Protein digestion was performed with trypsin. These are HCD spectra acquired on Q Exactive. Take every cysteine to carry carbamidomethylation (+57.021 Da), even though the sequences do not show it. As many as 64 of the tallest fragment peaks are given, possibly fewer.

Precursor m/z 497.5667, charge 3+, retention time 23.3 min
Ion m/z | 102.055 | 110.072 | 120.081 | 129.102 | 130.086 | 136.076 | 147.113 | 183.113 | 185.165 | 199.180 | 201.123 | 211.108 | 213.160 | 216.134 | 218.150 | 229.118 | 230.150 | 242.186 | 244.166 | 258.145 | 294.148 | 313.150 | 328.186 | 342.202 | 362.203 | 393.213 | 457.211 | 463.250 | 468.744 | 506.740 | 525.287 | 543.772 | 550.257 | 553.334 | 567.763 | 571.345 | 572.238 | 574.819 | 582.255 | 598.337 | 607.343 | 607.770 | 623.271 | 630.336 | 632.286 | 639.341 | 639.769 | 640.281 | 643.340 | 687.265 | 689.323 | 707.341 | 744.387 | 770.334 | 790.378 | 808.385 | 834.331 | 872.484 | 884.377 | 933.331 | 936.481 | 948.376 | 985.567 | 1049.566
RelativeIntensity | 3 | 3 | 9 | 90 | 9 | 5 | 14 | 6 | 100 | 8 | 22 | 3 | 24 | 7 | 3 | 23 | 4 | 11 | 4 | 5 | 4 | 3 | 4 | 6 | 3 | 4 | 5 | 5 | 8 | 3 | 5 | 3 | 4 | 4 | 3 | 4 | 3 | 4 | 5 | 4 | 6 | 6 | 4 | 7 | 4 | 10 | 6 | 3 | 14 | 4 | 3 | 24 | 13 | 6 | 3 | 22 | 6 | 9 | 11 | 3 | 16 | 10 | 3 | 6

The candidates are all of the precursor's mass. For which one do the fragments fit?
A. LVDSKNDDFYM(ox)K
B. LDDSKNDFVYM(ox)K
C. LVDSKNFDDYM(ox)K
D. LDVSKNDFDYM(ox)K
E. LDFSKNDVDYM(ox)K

C, that is, LVDSKNFDDYM(ox)K.

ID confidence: secure
What each peak is: 185.17 -> a2, 129.10 -> y1-H2O, 213.16 -> b2, 147.11 -> y1, 884.38 -> y7-CH4SO, 948.38 -> y7, 639.34 -> b6-H2O, 120.08 -> imm F, 130.09 -> y1-NH3, 770.33 -> y6-CH4SO, 607.77 -> y10-CH4SO^2, 834.33 -> y6, 639.77 -> y10^2, 136.08 -> imm Y, 582.26 -> y9^2, 457.21 -> y3, 230.15 -> y2-CH4SO, 550.26 -> y9-CH4SO^2, 623.27 -> y5-CH4SO, 294.15 -> y2, 328.19 -> b3, 687.27 -> y5, 393.21 -> y3-CH4SO, 572.24 -> y4
Probably mixed in: LVEVIKTPM(ox)TSQK (3+, m/z 497.28): 342.20 -> b3, 362.20 -> y3, 463.25 -> y4, 707.34 -> y6, 808.39 -> y7, 936.48 -> y8, 1049.57 -> y9